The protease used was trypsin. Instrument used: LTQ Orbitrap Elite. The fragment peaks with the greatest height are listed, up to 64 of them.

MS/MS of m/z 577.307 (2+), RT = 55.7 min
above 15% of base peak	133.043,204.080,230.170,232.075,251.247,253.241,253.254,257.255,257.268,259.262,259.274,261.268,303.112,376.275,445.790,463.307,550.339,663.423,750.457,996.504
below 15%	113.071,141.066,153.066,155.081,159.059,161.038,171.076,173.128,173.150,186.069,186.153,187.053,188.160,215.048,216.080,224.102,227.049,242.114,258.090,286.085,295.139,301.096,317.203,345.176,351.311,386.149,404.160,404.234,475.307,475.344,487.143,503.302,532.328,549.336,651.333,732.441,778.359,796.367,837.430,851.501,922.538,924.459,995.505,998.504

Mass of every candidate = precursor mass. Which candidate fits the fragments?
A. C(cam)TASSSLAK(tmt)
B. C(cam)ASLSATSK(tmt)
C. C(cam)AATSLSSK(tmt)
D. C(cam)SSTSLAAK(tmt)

The answer is C, C(cam)AATSLSSK(tmt).

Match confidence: 99%
Peak annotations:
133.043  a1
204.080  a2
230.170  whole tag
232.075  b2
303.112  b3
376.275  y1
386.149  b4-H2O
404.160  b4
463.307  y2
532.328  y3-H2O
550.339  y3
663.423  y4
732.441  y5-H2O
750.457  y5
851.501  y6
922.538  y7